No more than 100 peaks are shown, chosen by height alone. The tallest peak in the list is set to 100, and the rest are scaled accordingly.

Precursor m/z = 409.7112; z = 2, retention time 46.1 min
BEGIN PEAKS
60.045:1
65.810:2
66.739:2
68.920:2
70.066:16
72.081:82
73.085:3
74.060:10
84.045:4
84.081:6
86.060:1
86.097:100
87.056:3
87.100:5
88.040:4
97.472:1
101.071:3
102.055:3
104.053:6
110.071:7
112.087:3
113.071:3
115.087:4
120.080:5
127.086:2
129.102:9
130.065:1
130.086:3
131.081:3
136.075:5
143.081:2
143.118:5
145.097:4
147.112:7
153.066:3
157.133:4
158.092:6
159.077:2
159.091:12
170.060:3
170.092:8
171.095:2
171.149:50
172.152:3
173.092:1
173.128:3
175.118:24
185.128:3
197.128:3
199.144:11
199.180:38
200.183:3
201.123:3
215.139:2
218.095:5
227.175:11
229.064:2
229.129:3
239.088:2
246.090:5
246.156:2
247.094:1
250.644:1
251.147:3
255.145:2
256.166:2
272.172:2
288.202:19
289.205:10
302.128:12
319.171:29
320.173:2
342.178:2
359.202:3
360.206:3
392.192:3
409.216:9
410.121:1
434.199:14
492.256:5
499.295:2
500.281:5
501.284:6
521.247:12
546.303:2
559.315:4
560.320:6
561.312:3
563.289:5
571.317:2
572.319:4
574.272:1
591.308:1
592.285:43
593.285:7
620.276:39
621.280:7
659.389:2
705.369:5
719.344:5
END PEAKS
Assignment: VVWN[+0.9840]GSR
How sure: secure
Mass error: -0.5 ppm
Share of listed intensity explained: 37%
Organism: Mus musculus
Neutral mass: 817.408 Da
Order not fixed by the main ion series: G5-S6
Interpreted peaks:
- imm. V, 72.081
- a(2), 171.149
- y(5), 620.276
- y(3), 319.171
- y(1), 175.118
- y(4), 434.199
- imm. W, 159.091
- y(5)-NH3++, 302.128
- b(2), 199.144
- y(5) 13C, 621.280
- y(1)-NH3, 158.092
- y(6), 719.344
- imm. R-NH3, 112.087
- a(2) 13C, 172.152
- imm. V 13C, 73.085
- y(3) 13C, 320.173
- imm. S, 60.045

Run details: Taxonomy: Mus musculus. Conditions of this sample: genotype: wild type. The protein sample was treated with trypsin for digestion. For these measurements the instrument was Q Exactive Plus and fragmentation was done by HCD.